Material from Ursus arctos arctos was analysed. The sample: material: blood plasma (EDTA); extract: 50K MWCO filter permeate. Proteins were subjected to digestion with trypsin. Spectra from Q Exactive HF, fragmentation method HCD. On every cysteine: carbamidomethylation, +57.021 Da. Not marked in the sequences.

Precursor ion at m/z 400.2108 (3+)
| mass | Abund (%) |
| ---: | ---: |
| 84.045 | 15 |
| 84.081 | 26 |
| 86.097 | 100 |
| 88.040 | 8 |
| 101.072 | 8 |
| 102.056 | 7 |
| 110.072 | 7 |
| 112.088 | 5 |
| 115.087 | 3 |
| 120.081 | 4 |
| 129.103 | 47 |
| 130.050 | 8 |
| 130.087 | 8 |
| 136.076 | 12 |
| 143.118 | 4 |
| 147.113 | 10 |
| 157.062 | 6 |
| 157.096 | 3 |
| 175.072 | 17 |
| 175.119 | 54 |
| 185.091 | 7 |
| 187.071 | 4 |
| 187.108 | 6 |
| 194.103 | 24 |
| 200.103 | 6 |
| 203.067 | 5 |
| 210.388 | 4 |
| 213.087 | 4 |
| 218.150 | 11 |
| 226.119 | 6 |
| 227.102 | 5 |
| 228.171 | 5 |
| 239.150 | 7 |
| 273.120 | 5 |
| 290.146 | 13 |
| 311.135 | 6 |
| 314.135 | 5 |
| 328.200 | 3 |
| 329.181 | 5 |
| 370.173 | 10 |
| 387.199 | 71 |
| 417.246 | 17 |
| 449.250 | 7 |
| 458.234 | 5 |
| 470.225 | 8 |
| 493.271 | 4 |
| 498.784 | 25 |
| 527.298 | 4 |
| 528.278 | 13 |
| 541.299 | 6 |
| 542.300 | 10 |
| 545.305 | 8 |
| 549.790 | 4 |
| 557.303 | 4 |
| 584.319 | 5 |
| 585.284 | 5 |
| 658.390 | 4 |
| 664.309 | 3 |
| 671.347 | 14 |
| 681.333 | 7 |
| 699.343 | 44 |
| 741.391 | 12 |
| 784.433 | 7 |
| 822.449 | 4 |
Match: VSS[Formyl]RPSGIPDR
ID confidence: 0.55
Not ruled out: [Formyl]-VSSRPSGIPDR - 0.25; VS[Formyl]SRPSGIPDR - 0.05
Measured neutral mass: 1197.611 Da
Matched peaks for the leading candidate:
y1: 175.119
y2: 290.146
y3: 387.199
y3++: 194.103
y5: 557.303
y7: 741.391
y8++: 449.250
b2: 187.108
b4: 458.234
b7: 699.343
y2-NH3: 273.120
y3-NH3: 370.173
b7-H2O: 681.333
a7: 671.347
int(PS-CO): 157.096
int(SS[Formyl]-CO): 175.072
int(PS): 185.091
int(SS[Formyl]): 203.067
int(PD): 213.087
imm(L/I): 86.097
imm(D): 88.040
imm(R-NH3): 112.088